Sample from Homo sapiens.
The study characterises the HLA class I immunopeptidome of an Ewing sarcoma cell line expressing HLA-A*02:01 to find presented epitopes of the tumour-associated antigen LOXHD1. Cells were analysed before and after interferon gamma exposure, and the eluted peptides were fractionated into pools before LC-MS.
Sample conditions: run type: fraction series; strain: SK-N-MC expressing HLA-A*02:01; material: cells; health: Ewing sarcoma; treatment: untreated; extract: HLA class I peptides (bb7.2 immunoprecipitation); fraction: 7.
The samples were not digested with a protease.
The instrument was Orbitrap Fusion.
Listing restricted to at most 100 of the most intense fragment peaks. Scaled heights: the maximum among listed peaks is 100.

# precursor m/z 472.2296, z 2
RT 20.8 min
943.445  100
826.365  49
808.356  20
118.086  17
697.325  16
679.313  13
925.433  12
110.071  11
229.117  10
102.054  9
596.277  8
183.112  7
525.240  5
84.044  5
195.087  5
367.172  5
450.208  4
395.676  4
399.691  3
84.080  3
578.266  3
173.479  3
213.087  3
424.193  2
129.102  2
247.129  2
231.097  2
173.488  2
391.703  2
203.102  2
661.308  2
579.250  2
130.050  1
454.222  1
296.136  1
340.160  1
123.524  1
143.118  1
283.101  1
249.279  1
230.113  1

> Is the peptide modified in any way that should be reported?
No, there is none to report.

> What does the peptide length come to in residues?
Length: 9 residues.

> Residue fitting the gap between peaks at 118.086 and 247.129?
The gap comes to 129.043. The residue that fits is glutamate (E), residue mass 129.043.

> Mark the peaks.
118.086 -> y1 +V | 247.129 -> y2 +E | 230.113 -> b2 +TQ | 367.172 -> b3 +H | 424.193 -> b4 +G | 525.240 -> b5 +T | 596.277 -> b6 +A | 697.325 -> b7 +T | 826.365 -> b8 +E | 229.117 -> y2-H2O | 213.087 -> b2-NH3 | 578.266 -> b6-H2O | 579.250 -> b6-NH3 | 679.313 -> b7-H2O | 340.160 -> b7-H2O++ | 808.356 -> b8-H2O | 943.445 -> p | 195.087 -> internal HG | 203.102 -> internal TE-CO | 231.097 -> internal TE | 296.136 -> internal HGT | 84.044 -> Imm-E-H2O | 102.054 -> Imm-E | 110.071 -> Imm-H

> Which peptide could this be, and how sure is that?
* TQHGTATEV [99%]

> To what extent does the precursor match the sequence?
The computed m/z is 472.2276; the error is therefore +4.2 ppm.

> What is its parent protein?
Tyrosine-protein kinase BAZ1B (BAZ1B, Q9UIG0), residues 969 to 977.

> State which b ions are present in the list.
b2, b3, b4, b5, b6, b7 and b8.

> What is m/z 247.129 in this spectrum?
m/z 247.129 is assigned as y2, that is, the last 2 residues (EV), charge 1+.